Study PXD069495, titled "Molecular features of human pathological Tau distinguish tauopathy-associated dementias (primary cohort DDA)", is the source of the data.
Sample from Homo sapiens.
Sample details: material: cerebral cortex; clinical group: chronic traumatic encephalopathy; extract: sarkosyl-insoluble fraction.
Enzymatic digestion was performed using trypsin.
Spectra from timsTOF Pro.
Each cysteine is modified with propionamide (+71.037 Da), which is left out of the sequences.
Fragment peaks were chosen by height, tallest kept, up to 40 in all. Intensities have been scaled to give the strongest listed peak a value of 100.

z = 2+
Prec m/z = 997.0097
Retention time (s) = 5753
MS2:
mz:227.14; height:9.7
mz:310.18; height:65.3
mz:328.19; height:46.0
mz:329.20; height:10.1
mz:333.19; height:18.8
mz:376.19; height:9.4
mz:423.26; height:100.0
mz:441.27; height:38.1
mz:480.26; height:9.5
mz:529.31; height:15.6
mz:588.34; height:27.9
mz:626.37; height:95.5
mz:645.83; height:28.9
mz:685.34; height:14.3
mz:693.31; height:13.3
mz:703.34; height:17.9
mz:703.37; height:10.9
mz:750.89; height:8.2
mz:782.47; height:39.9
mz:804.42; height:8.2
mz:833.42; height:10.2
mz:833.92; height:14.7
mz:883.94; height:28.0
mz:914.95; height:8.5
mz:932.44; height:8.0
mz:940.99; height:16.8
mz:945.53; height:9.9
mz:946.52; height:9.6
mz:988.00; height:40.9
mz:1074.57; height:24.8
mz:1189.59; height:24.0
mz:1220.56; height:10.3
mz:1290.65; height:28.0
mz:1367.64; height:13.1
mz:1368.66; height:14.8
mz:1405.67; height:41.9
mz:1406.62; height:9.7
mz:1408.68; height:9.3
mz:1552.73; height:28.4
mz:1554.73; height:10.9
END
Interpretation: [+42.0106]-ALTLFDTDEYRPPVWK (99%)
Explained intensity: 85%
Species: Homo sapiens
Observed mass: 1992.005 Da
Order not fixed by the main ion series: A1-L2, P13-V14, W15-K16
What each peak is: 227.14 b2 | 310.18 b3-H2O | 328.19 b3 | 333.19 y2 | 423.26 b4-H2O | 441.27 b4 | 480.26 internal PPVW | 529.31 y4 | 588.34 b5 | 626.37 y5 | 645.83 y10 2+ | 703.34 y11 2+ | 703.37 b6 | 782.47 y6 | 804.42 b7 | 833.42 y13 2+ | 833.92 y13 2+ isotope | 883.94 y14 2+ | 914.95 b15-H2O 2+ | 945.53 y7 | 988.00 prec-H2O 2+ | 1074.57 y8 | 1189.59 y9 | 1290.65 y10 | 1367.64 b11 | 1405.67 y11 | 1552.73 y12